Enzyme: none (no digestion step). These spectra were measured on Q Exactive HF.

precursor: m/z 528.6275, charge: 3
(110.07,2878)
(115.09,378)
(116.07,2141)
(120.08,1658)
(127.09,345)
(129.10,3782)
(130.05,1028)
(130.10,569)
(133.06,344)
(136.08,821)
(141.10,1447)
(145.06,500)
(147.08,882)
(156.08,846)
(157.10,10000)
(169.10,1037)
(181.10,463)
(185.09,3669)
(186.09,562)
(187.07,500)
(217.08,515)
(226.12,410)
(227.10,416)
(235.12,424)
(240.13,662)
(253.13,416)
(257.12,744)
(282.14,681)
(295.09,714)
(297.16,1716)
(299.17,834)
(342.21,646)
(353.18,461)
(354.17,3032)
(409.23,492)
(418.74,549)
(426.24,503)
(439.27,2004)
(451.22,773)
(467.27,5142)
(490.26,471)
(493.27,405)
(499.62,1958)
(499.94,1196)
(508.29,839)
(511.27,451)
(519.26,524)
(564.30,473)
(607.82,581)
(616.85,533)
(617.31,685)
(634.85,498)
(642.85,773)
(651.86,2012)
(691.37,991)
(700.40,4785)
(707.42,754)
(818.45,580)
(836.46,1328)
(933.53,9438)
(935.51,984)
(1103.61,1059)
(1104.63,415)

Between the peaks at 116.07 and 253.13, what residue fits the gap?
The residue mass of histidine (H) is 137.06, which matches the gap of 137.06.

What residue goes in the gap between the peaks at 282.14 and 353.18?
Subtraction gives 71.04, which matches the residue mass of alanine (A) (71.04).

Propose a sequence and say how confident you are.
SPPAQGIPEAKVRHP (prob. 99%)

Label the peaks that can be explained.
| m/z | ion |
|---|---|
| 110.07 | imm. H |
| 116.07 | y1 |
| 141.10 | PA-CO internal |
| 157.10 | a2 |
| 169.10 | PA internal |
| 185.09 | b2 |
| 186.09 | QG internal |
| 227.10 | PE internal |
| 235.12 | y2-H2O |
| 253.13 | y2 |
| 257.12 | AQG internal |
| 282.14 | b3 |
| 297.16 | PAQ internal |
| 299.17 | QGI internal |
| 353.18 | b4 |
| 354.17 | PAQG internal |
| 409.23 | y3 |
| 418.74 | y7^2 |
| 426.24 | PEAK internal |
| 467.27 | y8^2 |
| 499.62 | y14^3 |
| 499.94 | y14^3 M+1 |
| 508.29 | y4 |
| 607.82 | y11-NH3^2 |
| 642.85 | y12-H2O^2 |
| 651.86 | y12^2 |
| 691.37 | y13-H2O^2 |
| 700.40 | y13^2 |
| 707.42 | y6 |
| 818.45 | y7-H2O |
| 836.46 | y7 |
| 933.53 | y8 |
| 1103.61 | y10 |
| 1104.63 | y10 M+1 |